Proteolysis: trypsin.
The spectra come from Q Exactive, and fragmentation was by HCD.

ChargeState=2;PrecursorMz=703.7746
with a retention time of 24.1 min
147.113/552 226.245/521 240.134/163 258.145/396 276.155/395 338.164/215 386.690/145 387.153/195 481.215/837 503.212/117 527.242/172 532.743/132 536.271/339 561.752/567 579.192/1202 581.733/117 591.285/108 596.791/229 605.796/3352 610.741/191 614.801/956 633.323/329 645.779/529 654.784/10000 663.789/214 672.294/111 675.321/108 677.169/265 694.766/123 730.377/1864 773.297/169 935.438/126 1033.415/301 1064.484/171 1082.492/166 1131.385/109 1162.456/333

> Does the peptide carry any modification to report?
Yes. What should be reported: phosphorylation on S3 and phosphorylation on S5.

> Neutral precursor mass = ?
That works out to 1405.535 Da: (m/z − 1.00728) × 2.

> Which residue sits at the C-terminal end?
Residue: lysine (K).

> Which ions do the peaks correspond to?
147.113 [y1 +K], 276.155 [y2 +E], 536.271 [y4 +PY], 633.323 [y5 +P], 730.377 [y6 +P], 527.242 [y8++ +RS(ph)], 610.741 [y9++ +S(ph)], 677.169 [b5], 1131.385 [b9], 258.145 [y2-H2O], 561.752 [y9-H3PO4++], 579.192 [b5-H3PO4], 773.297 [b7-H3PO4], 387.153 [b7-H3PO4++], 1033.415 [b9-H3PO4], 1162.456 [b10-H3PO4], 581.733 [b10-H3PO4++], 654.784 [precursor-H3PO4++], 694.766 [precursor-H2O++]

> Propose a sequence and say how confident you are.
GES(ph)RS(ph)PPPYEK
ID confidence: confident, 99%

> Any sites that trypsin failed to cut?
1, C-terminal to R4.